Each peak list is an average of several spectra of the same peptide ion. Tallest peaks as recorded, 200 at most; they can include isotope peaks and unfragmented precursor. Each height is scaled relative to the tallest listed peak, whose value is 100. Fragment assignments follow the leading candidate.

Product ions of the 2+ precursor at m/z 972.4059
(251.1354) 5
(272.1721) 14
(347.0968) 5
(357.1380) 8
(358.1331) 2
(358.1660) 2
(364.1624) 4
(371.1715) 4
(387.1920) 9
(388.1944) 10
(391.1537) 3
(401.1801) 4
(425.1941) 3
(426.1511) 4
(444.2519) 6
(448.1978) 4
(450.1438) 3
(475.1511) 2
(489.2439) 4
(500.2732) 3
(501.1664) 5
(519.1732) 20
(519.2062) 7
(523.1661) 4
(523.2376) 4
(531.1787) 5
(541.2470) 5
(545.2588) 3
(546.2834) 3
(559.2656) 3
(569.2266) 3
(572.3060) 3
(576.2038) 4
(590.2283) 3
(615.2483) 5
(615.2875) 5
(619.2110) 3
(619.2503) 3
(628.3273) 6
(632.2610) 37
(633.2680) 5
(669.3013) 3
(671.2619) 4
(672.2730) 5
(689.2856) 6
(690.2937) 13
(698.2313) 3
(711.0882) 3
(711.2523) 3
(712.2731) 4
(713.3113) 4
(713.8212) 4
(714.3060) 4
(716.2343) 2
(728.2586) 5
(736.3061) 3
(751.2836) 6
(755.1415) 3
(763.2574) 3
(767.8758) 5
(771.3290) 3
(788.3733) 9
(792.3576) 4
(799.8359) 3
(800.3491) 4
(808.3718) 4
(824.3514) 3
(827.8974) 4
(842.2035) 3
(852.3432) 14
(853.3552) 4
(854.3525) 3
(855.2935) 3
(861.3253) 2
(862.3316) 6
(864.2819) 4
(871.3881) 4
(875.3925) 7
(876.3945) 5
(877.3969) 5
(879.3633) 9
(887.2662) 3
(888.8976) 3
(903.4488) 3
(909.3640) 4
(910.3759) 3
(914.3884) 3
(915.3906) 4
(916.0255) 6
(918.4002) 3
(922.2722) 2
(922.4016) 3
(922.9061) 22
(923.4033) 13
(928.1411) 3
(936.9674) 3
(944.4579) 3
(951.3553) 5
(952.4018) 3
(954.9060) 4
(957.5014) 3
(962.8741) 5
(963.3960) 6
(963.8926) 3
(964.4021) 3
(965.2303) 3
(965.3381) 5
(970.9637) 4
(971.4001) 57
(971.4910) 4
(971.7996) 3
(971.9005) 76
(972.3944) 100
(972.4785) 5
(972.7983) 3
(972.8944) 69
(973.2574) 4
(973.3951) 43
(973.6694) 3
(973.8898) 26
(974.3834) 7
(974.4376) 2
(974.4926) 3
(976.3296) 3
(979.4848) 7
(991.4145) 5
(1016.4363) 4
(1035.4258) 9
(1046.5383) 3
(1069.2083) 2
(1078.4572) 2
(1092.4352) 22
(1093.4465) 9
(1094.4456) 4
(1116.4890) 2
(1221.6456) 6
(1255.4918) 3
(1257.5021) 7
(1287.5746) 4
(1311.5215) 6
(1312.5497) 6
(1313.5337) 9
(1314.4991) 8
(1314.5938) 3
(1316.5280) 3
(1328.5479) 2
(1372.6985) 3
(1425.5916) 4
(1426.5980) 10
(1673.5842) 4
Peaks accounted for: 272.1721 y2, 387.1920 y3, 500.2732 y4, 628.3273 y6, 788.3733 y7, 875.3925 y8, 1035.4258 y9, 1092.4352 y10, 1255.4918 y11, 1312.5497 y12, 1425.5916 y13, 713.3113 y13^2, 879.3633 y16^2, 347.0968 b3, 519.1732 b5, 632.2610 b6, 689.2856 b7, 852.3432 b8, 909.3640 b9, 771.3290 y7-17, 619.2503 y11-18^2, 501.1664 b5-18, 671.2619 b7-18, 824.3514 a8, 963.3960 precursor-18^2, 972.3944 precursor^2, 633.2680 b6 M+1, 713.8212 y13^2 M+1, 853.3552 b8 M+1, 854.3525 b8 M+2, 876.3945 y8 M+1, 877.3969 y8 M+2, 910.3759 b9 M+1, 963.8926 precursor-18^2 M+1, 964.4021 precursor-18^2 M+2, 972.8944 precursor^2 M+1, 973.3951 precursor^2 M+2, 973.8898 precursor^2 M+3, 1093.4465 y10 M+1, 1094.4456 y10 M+2, 1313.5337 y12 M+1
Proposed sequence: ADC[Carbamidomethyl]TALGYGC[Carbamidomethyl]SC[Carbamidomethyl]GALDPR (confidence 99%)
Modified residues: carbamidomethylation on C3, carbamidomethylation on C10 and carbamidomethylation on C12
Bond coverage: 13 of 17
Order not shown by the fragments: A1-D2, T4-A5, G13-A14, P17-R18

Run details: The biological material was derived from Zea mays. The spectra were recorded with CID fragmentation.